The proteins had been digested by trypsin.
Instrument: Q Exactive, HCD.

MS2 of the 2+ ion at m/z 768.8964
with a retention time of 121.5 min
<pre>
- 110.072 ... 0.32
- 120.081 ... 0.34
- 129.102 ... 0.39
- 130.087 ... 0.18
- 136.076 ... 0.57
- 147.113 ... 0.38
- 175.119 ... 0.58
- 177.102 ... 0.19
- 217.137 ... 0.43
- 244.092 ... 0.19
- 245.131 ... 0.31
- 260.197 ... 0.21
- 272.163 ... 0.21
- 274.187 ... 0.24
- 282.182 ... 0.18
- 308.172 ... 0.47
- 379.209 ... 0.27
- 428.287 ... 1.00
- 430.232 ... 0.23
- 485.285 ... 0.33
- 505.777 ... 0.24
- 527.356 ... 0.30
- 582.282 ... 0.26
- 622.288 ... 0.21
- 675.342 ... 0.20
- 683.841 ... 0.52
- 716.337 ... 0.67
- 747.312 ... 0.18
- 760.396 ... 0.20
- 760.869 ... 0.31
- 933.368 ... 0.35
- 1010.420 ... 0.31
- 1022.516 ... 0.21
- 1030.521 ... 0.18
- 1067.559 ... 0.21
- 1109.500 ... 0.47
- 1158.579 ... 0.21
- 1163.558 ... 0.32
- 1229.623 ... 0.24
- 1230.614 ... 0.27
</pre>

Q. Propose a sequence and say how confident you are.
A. LGHAQDC(cam)LDVPALK, probability 0.99

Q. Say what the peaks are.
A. 147.113 y1; 260.197 y2; 428.287 y4; 527.356 y5; 1030.521 y9; 1158.579 y10; 1229.623 y11; 683.841 y12++; 308.172 b3; 379.209 b4; 622.288 b6; 1109.500 b10; 129.102 y1-H2O; 130.087 y1-NH3; 244.092 QD internal; 282.182 PAL internal; 110.072 immonium H